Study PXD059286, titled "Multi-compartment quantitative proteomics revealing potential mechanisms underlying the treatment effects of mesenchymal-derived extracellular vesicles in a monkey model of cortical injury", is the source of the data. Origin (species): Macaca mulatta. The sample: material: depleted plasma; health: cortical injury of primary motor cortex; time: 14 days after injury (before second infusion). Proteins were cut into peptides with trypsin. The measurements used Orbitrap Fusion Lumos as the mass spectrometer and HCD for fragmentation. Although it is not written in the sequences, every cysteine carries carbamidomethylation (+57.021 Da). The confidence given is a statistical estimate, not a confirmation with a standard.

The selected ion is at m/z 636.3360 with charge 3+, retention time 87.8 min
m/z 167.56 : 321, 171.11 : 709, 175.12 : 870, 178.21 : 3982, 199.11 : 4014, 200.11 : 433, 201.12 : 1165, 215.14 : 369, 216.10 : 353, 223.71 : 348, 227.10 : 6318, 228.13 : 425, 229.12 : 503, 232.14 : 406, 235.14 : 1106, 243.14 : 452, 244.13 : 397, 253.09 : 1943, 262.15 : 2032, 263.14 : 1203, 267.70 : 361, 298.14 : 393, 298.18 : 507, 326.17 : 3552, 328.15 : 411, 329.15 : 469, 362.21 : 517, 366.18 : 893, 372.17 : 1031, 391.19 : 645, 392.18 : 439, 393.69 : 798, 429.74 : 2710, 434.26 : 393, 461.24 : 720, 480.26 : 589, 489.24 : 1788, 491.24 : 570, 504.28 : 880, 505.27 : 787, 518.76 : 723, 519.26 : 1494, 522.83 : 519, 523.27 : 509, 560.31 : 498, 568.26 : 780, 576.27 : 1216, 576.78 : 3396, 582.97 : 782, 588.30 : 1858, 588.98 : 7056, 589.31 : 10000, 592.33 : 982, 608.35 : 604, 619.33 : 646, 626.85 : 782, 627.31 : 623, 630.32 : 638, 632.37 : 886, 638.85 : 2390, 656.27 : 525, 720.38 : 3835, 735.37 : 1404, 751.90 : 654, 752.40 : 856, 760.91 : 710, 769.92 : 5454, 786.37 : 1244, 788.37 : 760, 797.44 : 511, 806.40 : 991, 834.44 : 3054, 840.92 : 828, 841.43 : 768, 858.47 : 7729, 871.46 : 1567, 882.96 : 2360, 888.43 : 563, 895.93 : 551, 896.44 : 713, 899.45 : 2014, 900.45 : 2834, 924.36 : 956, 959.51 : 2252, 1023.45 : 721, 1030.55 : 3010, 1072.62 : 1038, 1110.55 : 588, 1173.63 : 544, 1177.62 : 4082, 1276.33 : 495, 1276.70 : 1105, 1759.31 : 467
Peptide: AAPEVYVFATPEKLESR (secure)
Modifications: none; Elemental formula: C87H135N21O27; Precursor error: +1.3 ppm; Explained intensity: 64%; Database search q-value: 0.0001
Fragment matches: {"171.11": "int TP-CO", "175.12": "y1", "199.11": "int TP", "201.12": "int EV-CO", "215.14": "int LE-CO", "227.10": "int PE", "229.12": "int EV", "235.14": "int VY-CO", "243.14": "int LE", "244.13": "y4-NH3++", "262.15": "y2", "263.14": "int VY", "326.17": "int PEV", "328.15": "int TPE", "362.21": "int VYV", "391.19": "y3", "392.18": "int EVY", "429.74": "y7++", "480.26": "y8++", "489.24": "int PEVY", "504.28": "y4", "588.30": "int PEVYV", "588.98": "y15+++", "589.31": "y10++", "632.37": "y5", "638.85": "y11++", "720.38": "y12++", "735.37": "int PEVYVF", "760.91": "y13-H2O++", "769.92": "y13++", "834.44": "y14++", "858.47": "y7", "882.96": "y15++", "959.51": "y8", "1030.55": "y9", "1177.62": "y10", "1276.70": "y11"}